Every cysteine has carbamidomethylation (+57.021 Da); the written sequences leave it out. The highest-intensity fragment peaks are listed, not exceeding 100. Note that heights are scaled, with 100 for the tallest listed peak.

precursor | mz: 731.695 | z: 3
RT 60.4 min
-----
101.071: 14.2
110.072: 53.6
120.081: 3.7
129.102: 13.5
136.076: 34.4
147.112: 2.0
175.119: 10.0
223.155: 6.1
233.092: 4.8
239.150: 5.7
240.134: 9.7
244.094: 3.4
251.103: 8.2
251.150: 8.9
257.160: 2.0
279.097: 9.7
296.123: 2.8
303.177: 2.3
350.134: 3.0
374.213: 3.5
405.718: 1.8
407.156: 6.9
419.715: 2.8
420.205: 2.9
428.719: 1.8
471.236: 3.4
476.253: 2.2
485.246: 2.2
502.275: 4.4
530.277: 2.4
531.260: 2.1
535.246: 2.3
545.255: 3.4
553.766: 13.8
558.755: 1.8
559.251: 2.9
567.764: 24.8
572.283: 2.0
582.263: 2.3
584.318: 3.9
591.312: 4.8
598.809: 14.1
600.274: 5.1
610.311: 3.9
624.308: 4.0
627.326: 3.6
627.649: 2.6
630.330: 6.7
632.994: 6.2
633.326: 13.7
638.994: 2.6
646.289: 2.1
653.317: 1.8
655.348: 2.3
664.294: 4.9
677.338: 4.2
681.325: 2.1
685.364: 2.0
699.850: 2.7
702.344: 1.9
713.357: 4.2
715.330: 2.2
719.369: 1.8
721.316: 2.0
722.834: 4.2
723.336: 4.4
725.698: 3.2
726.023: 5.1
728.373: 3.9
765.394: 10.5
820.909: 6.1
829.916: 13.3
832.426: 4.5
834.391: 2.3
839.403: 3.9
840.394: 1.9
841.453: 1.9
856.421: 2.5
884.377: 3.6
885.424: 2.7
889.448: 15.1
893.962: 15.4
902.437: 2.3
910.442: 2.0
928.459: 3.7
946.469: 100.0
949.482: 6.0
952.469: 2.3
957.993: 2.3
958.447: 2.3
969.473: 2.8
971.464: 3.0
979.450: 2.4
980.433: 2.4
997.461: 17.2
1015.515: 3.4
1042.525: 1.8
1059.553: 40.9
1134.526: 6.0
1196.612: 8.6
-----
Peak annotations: 175.119 y1; 303.177 y2; 374.213 y3; 502.275 y4; 630.330 y5; 832.426 y7; 889.448 y8; 946.469 y9; 1059.553 y10; 530.277 y10++; 1196.612 y11; 598.809 y11++; 655.348 y12++; 765.394 y14++; 829.916 y15++; 893.962 y16++; 957.993 y17++; 638.994 y17+++; 1015.515 y18++; 677.338 y18+++; 279.097 b2; 407.156 b3; 535.246 b4; 664.294 b5; 721.316 b6; 884.377 b7; 997.461 b8; 1134.526 b9; 567.764 b9++; 624.308 b10++; 681.325 b12++; 910.442 b16++; 485.246 y4-NH3; 928.459 y9-H2O; 1042.525 y10-NH3; 728.373 y13-NH3++; 820.909 y15-H2O++; 949.482 y17-NH3++; 646.289 b5-H2O; 979.450 b8-H2O; 980.433 b8-NH3; 558.755 b9-H2O++; 559.251 b9-NH3++; 723.336 b13-NH3++; 251.103 a2; 969.473 a8; 725.698 prec-H2O+++; 726.023 prec-NH3+++; 223.155 int LH-CO; 244.094 int DQ; 251.150 int LH; 257.160 int QK; 350.134 int EGY; 471.236 int GYLH; 101.071 Imm-Q; 110.072 Imm-H; 136.076 Imm-Y
Best candidate: YDQKEGYLHIGGTTQQAQR
Probability: 0.99
Modifications: none
Formula: C94H145N29O32
Cleavages seen: 17 of 18
Protein: Carboxylesterase 1F (Ces1f, Q91WU0)
Location: 518-536
Protein's organism: Mus musculus

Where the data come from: Sample from Mus musculus. Sample conditions: genotype: wild type; material: kidney; extract: integral membrane fraction (carbonate-extracted); time: adult. Protease: trypsin.